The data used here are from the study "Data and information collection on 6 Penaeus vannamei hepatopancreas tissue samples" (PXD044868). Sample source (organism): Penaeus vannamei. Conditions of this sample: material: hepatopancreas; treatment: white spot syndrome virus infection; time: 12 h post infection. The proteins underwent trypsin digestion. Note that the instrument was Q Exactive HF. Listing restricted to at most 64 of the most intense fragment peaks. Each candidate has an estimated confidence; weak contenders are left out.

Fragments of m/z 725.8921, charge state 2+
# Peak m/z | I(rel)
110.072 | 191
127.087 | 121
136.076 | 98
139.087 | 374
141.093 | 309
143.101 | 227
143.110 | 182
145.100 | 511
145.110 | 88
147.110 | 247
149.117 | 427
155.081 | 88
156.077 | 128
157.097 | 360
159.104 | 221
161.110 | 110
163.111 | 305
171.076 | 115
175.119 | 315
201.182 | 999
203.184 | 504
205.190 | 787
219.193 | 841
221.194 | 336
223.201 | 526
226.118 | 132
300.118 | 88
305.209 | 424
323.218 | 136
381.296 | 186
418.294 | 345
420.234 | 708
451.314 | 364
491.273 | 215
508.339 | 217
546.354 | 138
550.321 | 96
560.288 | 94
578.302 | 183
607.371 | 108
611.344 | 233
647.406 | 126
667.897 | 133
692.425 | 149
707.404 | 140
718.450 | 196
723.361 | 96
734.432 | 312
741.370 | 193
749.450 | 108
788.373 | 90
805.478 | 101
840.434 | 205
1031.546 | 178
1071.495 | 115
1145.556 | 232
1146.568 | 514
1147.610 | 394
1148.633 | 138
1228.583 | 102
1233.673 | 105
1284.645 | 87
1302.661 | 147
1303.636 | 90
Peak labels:
451.31  y1
611.34  y2
1031.55  y6
420.23  b1
491.27  b2
578.30  b3
741.37  b4
840.43  b5
560.29  b3-H2O
723.36  b4-H2O
136.08  immonium Y
305.21  cleaved tag
Sequences that fit: {"[iTRAQ8plex]-DASYVC[Carbamidomethyl]K[iTRAQ8plex]": "99%"}
PTMs: an iTRAQ 8-plex tag on the N-terminus, carbamidomethylation on C6 and an iTRAQ 8-plex tag on K7
Precursor error: -3.5 ppm
Share of listed intensity explained: 19%
Backbone bonds with an ion: 6 of 6
Protein: Uncharacterized protein (C7M84_024342, A0A3R7QXX3)
Measured neutral mass: 1449.770 Da
Stretches of unproven order: none